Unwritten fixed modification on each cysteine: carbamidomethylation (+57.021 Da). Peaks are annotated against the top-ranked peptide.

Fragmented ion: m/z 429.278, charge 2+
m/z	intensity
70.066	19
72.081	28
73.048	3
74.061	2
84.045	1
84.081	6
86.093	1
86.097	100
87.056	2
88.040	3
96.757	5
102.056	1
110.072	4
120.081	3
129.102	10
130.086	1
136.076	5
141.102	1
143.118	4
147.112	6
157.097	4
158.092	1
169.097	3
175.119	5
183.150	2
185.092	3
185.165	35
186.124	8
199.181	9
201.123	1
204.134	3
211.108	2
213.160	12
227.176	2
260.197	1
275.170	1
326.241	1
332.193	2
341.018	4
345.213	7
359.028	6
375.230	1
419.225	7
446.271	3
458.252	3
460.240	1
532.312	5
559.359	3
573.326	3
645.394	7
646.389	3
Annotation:
| m/z | ion |
|---|---|
| 147.11 | y1 |
| 204.13 | y2 |
| 275.17 | y3 |
| 332.19 | y4 |
| 419.23 | y5 |
| 532.31 | y6 |
| 645.39 | y7 |
| 213.16 | b2 |
| 326.24 | b3 |
| 129.10 | y1-H2O |
| 130.09 | y1-NH3 |
| 186.12 | y2-H2O |
| 185.17 | a2 |
| 199.18 | internal II-CO |
| 201.12 | internal LS |
| 227.18 | internal II |
| 72.08 | imm V |
| 84.08 | imm K-NH3 |
| 86.10 | imm L/I |
ID: VIILSGAGK (prob. 99%)
Formula: C39H72N10O11
Calculated monoisotopic mass: 856.5382 Da
Explained intensity: 69%
Observed mass: 856.541 Da

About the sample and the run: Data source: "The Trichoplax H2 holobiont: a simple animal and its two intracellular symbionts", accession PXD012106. Sample organism: Trichoplax sp. H2. Experimental condition: material: whole animals. Cleaved with trypsin. The instrument was Q Exactive, and the fragmentation method was HCD.